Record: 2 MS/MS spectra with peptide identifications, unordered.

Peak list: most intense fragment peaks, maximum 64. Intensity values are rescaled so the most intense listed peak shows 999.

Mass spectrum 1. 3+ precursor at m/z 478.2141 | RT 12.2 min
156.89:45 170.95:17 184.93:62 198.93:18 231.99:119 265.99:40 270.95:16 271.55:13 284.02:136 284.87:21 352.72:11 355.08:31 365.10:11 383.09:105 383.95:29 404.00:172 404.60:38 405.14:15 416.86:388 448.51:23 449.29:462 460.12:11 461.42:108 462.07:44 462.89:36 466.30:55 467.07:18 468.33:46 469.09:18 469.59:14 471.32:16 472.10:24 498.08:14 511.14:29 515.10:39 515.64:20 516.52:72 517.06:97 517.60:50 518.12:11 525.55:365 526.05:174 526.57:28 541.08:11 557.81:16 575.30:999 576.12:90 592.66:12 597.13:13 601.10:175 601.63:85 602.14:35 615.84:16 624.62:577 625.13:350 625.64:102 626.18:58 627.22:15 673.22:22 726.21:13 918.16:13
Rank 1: SPVVQDCYHGDGR - 0.99
Protein: Apolipoprotein(a) (LPA, P08519)
Identified fragments:
b2	184.93
y2	231.99
b3-H2O	265.99
b3	284.02
a4	355.08
b4	383.09
b4 isotope	383.95
y4 or y7++	404.00
y11+++	416.86
y12+++	449.29
y8++	461.42
parent-H2O+++	472.10
b5	511.14
b9++	515.10
y9-NH3++ or y9-H2O++	517.06
y9++	525.55
y10++	575.30
b11++	601.10
y11++	624.62
y12++	673.22

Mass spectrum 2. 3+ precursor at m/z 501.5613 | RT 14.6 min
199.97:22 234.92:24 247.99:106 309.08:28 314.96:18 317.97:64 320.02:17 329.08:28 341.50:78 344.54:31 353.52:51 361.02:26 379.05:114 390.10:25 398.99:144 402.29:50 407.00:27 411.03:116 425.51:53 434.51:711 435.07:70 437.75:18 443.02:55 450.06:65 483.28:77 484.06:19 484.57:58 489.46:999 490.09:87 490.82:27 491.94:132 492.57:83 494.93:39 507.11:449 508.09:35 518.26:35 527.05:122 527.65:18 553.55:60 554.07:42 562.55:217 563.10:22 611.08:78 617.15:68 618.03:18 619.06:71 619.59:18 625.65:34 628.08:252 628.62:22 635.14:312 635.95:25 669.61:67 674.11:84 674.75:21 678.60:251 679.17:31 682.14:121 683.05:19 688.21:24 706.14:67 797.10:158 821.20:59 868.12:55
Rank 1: HPGDFGADAQGAMTK - 0.99
Protein: Myoglobin (MB, P68082)
Identified fragments:
b2	234.92
y2	247.99
b7++	341.50
y7++	353.52
y3-H2O	361.02
y3	379.05
b8++	398.99
b4	407.00
y8++	411.03
b9++	434.51
y4	450.06
b10-H2O++	489.46
y5	507.11
y5 isotope	508.09
b11++	527.05
b5	554.07
b12++	562.55
b6	611.08
y6-H2O	617.15
y6-H2O isotope	618.03
b13++	628.08
y6	635.14
y6 isotope	635.95
y14-H2O++	674.11
b14++	678.60
b7	682.14
b7 isotope	683.05
y7-H2O	688.21
y7	706.14
b8	797.10
y8	821.20
b9	868.12

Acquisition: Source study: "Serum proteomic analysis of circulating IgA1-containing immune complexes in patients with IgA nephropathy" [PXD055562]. Sample: Homo sapiens. The study asks which serum proteins travel with IgA1 in circulating immune complexes in IgA nephropathy. Serum IgA1 from patients and healthy controls was purified and separated by size exclusion chromatography into three molecular forms: immune complexes, polymeric IgA1 and monomeric IgA1. Each form was proteolytically digested and its proteome profiled by LC-MS. Proteins were subjected to digestion with trypsin. What were the spectra measured on? LTQ Orbitrap Velos. MS2 resolution: low (0.5 m/z tolerance).